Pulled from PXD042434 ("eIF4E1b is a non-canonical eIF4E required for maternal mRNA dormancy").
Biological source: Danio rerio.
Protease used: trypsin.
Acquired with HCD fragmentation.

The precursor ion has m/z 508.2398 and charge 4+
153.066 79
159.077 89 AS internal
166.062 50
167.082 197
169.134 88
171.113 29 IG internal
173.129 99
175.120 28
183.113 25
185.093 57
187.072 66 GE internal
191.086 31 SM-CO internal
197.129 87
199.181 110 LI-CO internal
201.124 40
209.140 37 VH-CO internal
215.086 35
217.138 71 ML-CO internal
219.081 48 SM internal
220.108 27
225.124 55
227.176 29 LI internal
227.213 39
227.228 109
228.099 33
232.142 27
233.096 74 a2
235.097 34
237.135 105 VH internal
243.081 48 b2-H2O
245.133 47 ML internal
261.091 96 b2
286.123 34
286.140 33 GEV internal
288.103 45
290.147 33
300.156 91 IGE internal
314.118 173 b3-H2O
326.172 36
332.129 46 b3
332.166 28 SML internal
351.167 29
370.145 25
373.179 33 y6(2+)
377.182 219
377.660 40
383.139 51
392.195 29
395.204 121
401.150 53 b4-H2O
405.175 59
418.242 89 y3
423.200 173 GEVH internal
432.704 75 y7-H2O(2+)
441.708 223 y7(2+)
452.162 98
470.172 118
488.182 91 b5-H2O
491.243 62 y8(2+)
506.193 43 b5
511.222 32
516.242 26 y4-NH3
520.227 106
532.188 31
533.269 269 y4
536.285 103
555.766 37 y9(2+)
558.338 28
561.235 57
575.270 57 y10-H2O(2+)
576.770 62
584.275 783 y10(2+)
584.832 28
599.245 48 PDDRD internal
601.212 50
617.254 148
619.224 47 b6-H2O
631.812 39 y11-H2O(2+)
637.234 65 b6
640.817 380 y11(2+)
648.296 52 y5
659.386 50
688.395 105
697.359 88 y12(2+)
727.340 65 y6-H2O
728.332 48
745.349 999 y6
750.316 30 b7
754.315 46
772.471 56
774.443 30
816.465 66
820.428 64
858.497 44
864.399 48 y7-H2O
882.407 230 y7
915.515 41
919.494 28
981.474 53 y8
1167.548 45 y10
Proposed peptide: EMASSMLIGEVHPDDRDK
Estimated confidence: very strong, 99%
Close rivals: none
Chemical formula: C83H136N24O31S2
Calculated mass: 2028.9245 Da
Bond coverage: 13 of 17
Organism: Danio rerio
Precursor neutral mass: 2028.930 Da
Order taken from the database: E1-M2, R16-K18